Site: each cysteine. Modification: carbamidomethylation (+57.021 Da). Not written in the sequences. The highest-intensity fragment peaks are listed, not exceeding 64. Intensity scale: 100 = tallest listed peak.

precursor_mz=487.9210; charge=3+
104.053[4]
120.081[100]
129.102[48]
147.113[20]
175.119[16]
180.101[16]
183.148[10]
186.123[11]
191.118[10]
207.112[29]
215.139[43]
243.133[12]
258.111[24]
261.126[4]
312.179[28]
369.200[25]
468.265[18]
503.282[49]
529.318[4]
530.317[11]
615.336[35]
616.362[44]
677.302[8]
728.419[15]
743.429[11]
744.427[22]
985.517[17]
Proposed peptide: LESFGAEIFVGHR (prob. 0.99)
PTMs: none; Chemical formula: C67H100N18O19; Monoisotopic mass: 1460.7412 Da; Matched intensity: 49%; Bonds covered: 8 of 12; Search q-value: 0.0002; Organism: Pseudomonas putida; Neutral mass: 1460.741 Da
Fragment ions:
104.053[4] none
120.081[100] immonium F
129.102[48] none
147.113[20] none
175.119[16] y_1
180.101[16] none
183.148[10] none
186.123[11] none
191.118[10] none
207.112[29] none
215.139[43] a_2
243.133[12] b_2
258.111[24] none
261.126[4] none
312.179[28] y_2
369.200[25] y_3
468.265[18] y_4
503.282[49] none
529.318[4] none
530.317[11] none
615.336[35] y_5
616.362[44] none
677.302[8] none
728.419[15] y_6
743.429[11] none
744.427[22] none
985.517[17] y_9

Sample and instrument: This sample is of Pseudomonas putida KT2440 origin. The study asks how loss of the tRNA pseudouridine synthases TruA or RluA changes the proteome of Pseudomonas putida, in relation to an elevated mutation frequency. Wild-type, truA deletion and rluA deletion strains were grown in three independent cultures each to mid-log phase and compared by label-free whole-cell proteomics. Experimental condition: strain: PaW85 (KT2440 isogenic); material: whole cells; genotype: rluA deletion; medium: M9 glucose + casamino acids; time: mid-log phase. Proteins were proteolysed with trypsin. The spectra were recorded on LTQ Orbitrap XL.